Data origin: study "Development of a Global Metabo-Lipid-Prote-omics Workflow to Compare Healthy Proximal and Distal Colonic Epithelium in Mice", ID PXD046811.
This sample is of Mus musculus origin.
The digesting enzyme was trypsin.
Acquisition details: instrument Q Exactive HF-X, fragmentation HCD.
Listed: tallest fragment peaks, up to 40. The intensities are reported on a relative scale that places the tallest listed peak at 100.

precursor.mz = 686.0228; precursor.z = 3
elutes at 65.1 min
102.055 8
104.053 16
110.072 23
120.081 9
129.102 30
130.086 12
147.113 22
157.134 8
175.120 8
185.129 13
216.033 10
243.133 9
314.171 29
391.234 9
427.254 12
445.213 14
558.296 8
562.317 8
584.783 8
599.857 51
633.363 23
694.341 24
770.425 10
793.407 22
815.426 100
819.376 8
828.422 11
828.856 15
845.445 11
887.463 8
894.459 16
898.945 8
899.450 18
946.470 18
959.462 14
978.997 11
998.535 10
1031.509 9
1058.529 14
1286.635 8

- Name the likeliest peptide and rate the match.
  VSEARPSTMVVEHPEFLK (99%)

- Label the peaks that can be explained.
  m/z 102.055: imm(E)
m/z 104.053: imm(M)
m/z 110.072: imm(H)
m/z 120.081: imm(F)
m/z 129.102: y_1-H2O
m/z 130.086: y_1-NH3
m/z 147.113: y_1
m/z 633.363: y_5
m/z 770.425: y_6
m/z 828.422: b_8
m/z 898.945: b_16^2
m/z 899.450: y_7
m/z 946.470: b_17-H2O^2
m/z 959.462: b_9
m/z 978.997: y_17^2
m/z 998.535: y_8
m/z 1058.529: b_10
m/z 1286.635: b_12
Probably mixed in: IAELMPGASGAEVK (2+), giving b_2 185.129, b_3 314.171, b_4 427.254, b_5 558.296, y_9 815.426